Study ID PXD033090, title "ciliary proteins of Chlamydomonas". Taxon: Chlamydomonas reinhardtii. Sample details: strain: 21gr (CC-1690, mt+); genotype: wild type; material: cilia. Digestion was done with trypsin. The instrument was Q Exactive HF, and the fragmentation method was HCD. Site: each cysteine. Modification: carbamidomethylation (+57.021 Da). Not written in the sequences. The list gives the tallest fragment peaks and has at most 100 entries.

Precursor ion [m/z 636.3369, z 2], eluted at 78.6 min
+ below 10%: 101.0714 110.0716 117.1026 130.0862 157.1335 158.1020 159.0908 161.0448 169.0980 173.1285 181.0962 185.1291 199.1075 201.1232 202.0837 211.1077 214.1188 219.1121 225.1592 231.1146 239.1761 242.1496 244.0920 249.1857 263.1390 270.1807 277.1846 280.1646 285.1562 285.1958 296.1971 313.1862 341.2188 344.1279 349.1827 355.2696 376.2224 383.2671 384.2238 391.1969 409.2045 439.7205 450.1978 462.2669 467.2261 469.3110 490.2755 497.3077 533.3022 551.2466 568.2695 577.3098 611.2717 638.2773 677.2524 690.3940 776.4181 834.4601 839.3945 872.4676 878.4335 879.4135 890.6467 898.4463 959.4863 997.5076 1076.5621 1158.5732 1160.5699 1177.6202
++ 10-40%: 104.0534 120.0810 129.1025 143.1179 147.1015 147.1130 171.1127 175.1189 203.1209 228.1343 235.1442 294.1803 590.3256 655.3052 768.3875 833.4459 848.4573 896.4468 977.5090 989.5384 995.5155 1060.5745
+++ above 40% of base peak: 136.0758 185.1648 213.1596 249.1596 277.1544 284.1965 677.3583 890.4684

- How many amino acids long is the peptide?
  Length: 10 residues.

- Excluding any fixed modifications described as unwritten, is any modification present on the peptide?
  The answer is no.

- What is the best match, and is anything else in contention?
  1) IYVQLSTYER [99%]

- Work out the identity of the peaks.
  y1+ = 175.1189, y3+ = 467.2261, y4+ = 568.2695, y5+ = 655.3052, y6+ = 768.3875, y7+ = 896.4468, y8+ = 995.5155, y9+ = 1158.5732, b2+ = 277.1544, b3+ = 376.2224, y3-NH3+ = 450.1978, y4-NH3+ = 551.2466, y5-NH3+ = 638.2773, y7-H2O+ = 878.4335, y7-NH3+ = 879.4135, y7-H2O++ = 439.7205, y8-H2O+ = 977.5090, a2+ = 249.1596, internal VQL = 341.2188, internal YVQ = 391.1969, Imm-Q = 101.0714, Imm-Y = 136.0758

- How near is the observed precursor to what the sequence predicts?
  The computed m/z is 636.3352; the error is therefore +2.7 ppm.

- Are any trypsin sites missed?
  Zero missed sites.